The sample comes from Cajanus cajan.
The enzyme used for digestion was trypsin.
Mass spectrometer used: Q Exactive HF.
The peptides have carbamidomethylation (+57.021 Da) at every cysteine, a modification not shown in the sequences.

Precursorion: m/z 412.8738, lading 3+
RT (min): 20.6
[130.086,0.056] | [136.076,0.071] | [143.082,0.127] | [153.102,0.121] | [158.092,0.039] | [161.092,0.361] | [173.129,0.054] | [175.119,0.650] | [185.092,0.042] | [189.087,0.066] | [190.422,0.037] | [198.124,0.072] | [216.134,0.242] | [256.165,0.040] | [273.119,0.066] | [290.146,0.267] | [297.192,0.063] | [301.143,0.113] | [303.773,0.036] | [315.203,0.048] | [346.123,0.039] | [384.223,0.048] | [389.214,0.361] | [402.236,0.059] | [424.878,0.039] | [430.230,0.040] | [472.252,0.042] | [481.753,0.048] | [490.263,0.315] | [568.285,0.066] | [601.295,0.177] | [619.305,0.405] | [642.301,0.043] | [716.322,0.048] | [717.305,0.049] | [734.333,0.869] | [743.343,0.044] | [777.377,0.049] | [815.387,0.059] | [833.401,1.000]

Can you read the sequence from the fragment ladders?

The precursor ion at m/z 412.8738 carries charge 3+, so its neutral mass is 1235.600 Da.

The y-ion series, read from the C-terminus, with a start of 19.018 (water plus a proton):
y1 175.119: +156.101 = R
y2 290.146: +115.027 = D
y3 389.214: +99.068 = V
y4 490.263: +101.049 = T
y5 619.305: +129.042 = E
y6 734.333: +115.028 = D
y7 833.401: +99.068 = V
MH+ - last y ion: 403.21 = an unresolved gap

Together the steps give <gap 403.21>VDETVDR, with each open stretch written as its mass.

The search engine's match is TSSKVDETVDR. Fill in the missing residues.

403.21 Da is TSSK, whose residues add up to 403.207.
Calculated mass 1235.599 Da; observed 1235.600 Da.

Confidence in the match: 99%
Peak labels: 833.401 y7 | 734.333 y6 | 175.119 y1 | 619.305 y5 | 161.092 a2 | 389.214 y3 | 490.263 y4 | 290.146 y2 | 216.134 internal-SK | 601.295 y5-18 | 301.143 b6-17^2 | 198.124 internal-SK-18 | 189.087 b2 | 273.119 y2-17 | 568.285 y10^2 | 297.192 internal-SKV-18 | 402.236 internal-SSKV | 815.387 y7-18 | 717.305 y6-17 | 716.322 y6-18 | 315.203 internal-SKV | 472.252 y4-18 | 430.230 internal-SKVD | 346.123 internal-DET | 158.092 y1-17